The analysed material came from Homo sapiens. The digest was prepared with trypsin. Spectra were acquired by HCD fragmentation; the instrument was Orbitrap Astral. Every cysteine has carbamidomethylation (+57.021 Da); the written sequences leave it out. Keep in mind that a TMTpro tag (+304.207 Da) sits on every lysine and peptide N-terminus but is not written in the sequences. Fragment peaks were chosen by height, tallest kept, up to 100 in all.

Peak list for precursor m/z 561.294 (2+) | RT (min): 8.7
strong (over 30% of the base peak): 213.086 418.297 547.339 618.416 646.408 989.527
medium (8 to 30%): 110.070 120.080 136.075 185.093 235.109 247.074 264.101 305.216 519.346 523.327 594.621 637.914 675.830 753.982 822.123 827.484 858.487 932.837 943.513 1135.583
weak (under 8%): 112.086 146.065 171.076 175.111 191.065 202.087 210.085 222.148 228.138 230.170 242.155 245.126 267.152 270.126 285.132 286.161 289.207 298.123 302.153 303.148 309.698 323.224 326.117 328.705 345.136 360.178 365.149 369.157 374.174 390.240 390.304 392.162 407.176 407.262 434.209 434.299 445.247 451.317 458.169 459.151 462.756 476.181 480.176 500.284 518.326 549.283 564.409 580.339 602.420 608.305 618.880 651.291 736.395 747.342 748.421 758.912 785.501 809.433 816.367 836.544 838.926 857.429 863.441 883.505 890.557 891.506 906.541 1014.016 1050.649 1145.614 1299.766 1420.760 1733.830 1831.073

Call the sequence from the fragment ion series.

The uncharged mass of the precursor at m/z 561.294 (2+) is 1120.573 Da.

The b series goes from the N-terminus, and its starting value is a proton (1.007):
b1 418.297: +417.290 = L/I with the terminal +304.21
b2 547.339: +129.042 = E
b3 646.408: +99.069 = V
b5 858.487: +212.079 = a mass that would fit D + P
b6 989.527: +131.040 = M
Final b -> MH+ less water: 114.04 = N

Reading, N- to C-terminus: LEV[gap 212.079]MN (unresolved stretches are given as masses). Each L may be isoleucine.

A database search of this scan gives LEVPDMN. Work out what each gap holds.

212.079 = PD (calculated 212.080)
Calculated mass 1120.576 Da; observed 1120.573 Da.

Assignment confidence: 0.85
Annotation: internal PD-CO at 185.093, internal PD at 213.086, y2-NH3 at 247.074, y2 at 264.101, tag ion at 305.216, a1 at 390.304, b1 at 418.297, y4-H2O at 458.169, y4-NH3 at 459.151, y4 at 476.181, a2 at 519.346, b2 at 547.339, a3 at 618.416, b3 at 646.408, b5 at 858.487, b6 at 989.527